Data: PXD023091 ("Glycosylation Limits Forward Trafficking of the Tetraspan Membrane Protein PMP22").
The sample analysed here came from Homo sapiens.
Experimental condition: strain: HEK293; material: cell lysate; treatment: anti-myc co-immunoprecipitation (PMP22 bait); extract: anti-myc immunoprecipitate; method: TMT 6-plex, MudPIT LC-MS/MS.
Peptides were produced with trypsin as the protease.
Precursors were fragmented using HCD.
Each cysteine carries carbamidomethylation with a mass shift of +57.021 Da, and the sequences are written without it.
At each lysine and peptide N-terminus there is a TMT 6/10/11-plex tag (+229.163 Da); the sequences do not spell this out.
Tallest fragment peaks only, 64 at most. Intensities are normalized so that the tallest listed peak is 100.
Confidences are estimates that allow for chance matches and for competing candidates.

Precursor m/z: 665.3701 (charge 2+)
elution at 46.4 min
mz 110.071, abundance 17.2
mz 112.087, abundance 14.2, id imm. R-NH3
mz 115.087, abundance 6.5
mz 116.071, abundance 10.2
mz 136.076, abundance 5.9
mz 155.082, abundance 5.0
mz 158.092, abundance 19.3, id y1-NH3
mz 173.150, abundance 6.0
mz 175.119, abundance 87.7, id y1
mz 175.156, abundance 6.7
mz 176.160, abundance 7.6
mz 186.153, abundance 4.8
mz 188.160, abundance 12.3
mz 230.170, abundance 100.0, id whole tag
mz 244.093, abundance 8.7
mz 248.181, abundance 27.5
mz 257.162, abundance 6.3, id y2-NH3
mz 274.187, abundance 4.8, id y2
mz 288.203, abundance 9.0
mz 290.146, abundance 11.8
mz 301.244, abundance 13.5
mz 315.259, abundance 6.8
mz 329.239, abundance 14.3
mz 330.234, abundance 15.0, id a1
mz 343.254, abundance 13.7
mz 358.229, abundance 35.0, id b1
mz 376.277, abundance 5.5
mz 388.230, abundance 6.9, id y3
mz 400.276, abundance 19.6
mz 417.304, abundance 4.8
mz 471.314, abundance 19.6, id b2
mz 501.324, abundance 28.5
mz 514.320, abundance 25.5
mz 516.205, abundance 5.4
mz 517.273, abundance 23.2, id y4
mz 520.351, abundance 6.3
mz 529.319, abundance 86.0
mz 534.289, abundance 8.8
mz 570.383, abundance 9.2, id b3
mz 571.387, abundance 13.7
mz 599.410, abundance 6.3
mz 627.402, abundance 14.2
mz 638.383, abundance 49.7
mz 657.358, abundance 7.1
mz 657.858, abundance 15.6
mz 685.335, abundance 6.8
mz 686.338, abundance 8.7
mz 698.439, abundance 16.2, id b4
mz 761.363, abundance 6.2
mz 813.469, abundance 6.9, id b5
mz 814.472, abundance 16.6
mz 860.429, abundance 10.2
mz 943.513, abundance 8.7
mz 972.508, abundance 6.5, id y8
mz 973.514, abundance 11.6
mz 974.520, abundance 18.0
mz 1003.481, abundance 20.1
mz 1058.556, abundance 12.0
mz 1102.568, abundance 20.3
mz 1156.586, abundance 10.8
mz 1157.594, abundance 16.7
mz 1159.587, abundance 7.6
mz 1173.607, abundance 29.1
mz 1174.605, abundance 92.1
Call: QLVQDENVR (prob. 99%)
Elemental formula: C53[13C]4H97N16[15N]O19
Error: +0.4 ppm
Share of listed intensity explained: 32%
Bonds covered: 8 of 8
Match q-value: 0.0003